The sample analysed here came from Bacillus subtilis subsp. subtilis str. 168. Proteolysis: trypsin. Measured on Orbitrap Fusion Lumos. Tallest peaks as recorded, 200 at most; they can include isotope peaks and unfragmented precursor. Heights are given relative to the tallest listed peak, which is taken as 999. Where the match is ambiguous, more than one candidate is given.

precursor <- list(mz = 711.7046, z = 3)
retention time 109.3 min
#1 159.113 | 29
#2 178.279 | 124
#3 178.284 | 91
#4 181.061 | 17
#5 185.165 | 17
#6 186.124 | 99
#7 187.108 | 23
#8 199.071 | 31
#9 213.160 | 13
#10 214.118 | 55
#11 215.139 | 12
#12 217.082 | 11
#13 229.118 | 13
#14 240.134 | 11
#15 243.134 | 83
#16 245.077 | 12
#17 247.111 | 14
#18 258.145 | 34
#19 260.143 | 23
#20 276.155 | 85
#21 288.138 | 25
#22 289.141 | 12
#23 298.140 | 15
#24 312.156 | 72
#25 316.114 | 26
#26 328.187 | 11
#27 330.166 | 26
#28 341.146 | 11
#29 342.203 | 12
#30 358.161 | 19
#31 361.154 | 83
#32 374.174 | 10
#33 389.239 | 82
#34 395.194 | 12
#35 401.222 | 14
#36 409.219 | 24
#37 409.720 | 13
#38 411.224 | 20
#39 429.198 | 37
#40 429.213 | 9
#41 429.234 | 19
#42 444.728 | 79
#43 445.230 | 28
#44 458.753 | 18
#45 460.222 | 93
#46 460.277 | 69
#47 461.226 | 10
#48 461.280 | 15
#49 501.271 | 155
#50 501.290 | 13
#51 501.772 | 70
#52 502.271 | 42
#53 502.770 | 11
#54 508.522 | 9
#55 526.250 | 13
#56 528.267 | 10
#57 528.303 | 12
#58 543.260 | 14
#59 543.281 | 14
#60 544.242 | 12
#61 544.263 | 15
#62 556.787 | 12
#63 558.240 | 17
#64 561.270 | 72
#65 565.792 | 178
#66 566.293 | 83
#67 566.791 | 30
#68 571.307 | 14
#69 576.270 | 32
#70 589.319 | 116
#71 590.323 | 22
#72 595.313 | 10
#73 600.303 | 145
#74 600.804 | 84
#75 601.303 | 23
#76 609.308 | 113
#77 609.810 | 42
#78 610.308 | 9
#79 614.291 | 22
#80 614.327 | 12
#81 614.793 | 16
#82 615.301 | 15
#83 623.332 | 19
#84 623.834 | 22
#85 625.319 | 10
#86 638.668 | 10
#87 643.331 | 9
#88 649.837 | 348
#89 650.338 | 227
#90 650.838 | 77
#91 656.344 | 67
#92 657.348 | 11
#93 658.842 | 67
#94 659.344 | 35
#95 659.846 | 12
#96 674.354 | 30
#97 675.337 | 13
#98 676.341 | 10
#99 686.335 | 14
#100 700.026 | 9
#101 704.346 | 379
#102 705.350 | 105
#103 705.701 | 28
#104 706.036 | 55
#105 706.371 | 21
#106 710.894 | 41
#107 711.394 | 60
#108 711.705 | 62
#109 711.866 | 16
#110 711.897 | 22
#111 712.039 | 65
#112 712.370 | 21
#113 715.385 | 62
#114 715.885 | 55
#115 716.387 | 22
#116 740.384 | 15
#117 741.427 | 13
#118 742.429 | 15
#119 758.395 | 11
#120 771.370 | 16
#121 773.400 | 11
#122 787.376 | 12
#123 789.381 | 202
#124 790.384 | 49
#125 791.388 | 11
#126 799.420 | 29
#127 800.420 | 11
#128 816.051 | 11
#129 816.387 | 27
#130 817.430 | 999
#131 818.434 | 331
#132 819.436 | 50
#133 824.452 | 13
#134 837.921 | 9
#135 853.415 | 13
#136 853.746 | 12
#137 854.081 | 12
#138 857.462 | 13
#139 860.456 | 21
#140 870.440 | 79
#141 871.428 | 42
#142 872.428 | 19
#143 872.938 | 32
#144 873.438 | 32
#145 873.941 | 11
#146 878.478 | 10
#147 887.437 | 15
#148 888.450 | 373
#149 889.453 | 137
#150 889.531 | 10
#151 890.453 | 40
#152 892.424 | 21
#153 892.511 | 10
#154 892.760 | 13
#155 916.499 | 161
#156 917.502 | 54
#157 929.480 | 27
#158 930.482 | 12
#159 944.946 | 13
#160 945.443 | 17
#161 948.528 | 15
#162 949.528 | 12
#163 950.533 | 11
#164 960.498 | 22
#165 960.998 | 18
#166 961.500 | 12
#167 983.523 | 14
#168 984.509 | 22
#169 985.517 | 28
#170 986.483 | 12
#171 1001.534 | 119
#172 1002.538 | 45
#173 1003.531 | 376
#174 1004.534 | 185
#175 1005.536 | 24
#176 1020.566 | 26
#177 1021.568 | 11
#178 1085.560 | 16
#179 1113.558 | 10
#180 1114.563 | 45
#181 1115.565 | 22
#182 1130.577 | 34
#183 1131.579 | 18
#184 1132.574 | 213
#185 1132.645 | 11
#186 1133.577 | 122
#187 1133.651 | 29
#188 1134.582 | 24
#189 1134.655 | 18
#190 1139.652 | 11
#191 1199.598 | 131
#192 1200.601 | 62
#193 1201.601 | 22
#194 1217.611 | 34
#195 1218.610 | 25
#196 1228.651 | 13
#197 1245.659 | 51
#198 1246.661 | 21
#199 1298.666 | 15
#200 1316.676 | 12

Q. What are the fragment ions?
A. y2 at 276.155, y3 at 389.239, y4 at 460.277, y5 at 589.319, y6 at 704.346, y7 at 817.430, y7(2+) at 409.219, y8 at 916.499, y8(2+) at 458.753, y9 at 1003.531, y10 at 1132.574, y11 at 1245.659, y11(2+) at 623.332, y17(2+) at 960.498, b2 at 214.118, b3 at 361.154, b4 at 460.222, b5 at 561.270, b6 at 674.354, b7 at 789.381, b8 at 888.450, b9 at 1001.534, b10 at 1130.577, b11 at 1217.611, b12 at 1316.676, y2-H2O at 258.145, y5-H2O at 571.307, y6-H2O at 686.335, y7-H2O at 799.420, y9-H2O at 985.517, y10-H2O at 1114.563, y11-H2O(2+) at 614.327, b5-H2O at 543.260, b5-NH3 at 544.242, b6-H2O at 656.344, b7-H2O at 771.370, b8-CH4SO at 824.452, b8-H2O at 870.440, b8-NH3 at 871.428, b9-H2O at 983.523, b9-NH3 at 984.509, b10-NH3 at 1113.558, b11-H2O at 1199.598, b12-H2O at 1298.666, a2 at 186.124, a8 at 860.456, prec-H2O(3+) at 705.701, prec-NH3(3+) at 706.036, prec(3+) at 711.705, SV-CO internal at 159.113, VL-CO internal at 185.165, SV internal at 187.108, ES-H2O internal at 199.071, VL internal at 213.160, TL internal at 215.139, ES internal at 217.082, LD internal at 229.118, LE internal at 243.134, DE internal at 245.077, VM[+15.9949] internal at 247.111, TLD-H2O internal at 312.156, DEA internal at 316.114, LDV internal at 328.187, TLD internal at 330.166, VLE internal at 342.203, IDE internal at 358.161, IDEA internal at 429.198, VTLD internal at 429.234, y7(2+) M+1 at 409.720, b4 M+1 at 461.226, y4 M+1 at 461.280, y5 M+1 at 590.323, y11(2+) M+1 at 623.834, b6-H2O M+1 at 657.348, y6 M+1 at 705.350, prec-NH3(3+) M+1 at 706.371, prec(3+) M+1 at 712.039, prec(3+) M+2 at 712.370, b7 M+1 at 790.384, b7 M+2 at 791.388, y7-H2O M+1 at 800.420, y7 M+1 at 818.434, y7 M+2 at 819.436, b8-NH3 M+1 at 872.428, b8 M+1 at 889.453, b8 M+2 at 890.453, y8 M+1 at 917.502, y17(2+) M+1 at 960.998, y17(2+) M+2 at 961.500, b9 M+1 at 1002.538, y9 M+1 at 1004.534, y9 M+2 at 1005.536, y10-H2O M+1 at 1115.565, b10 M+1 at 1131.579, y10 M+1 at 1133.577, y10 M+2 at 1134.582, b11-H2O M+1 at 1200.601, b11-H2O M+2 at 1201.601, b11 M+1 at 1218.610, y11 M+1 at 1246.661

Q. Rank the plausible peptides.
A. NVM[+15.9949]VTLDVLESVIDEAIEK
Confidence: 99%
Not ruled out: -

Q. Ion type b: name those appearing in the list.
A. b2, b3, b4, b5, b6, b7, b8, b9, b10, b11 and b12.

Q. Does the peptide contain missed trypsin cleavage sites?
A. Zero.

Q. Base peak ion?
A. Ion y7 is the peak at m/z 817.430: the last 7 residues (IDEAIEK), charge 1+.

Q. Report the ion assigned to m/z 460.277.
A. Ion y4 is the peak at m/z 460.277: the last 4 residues (AIEK), charge 1+.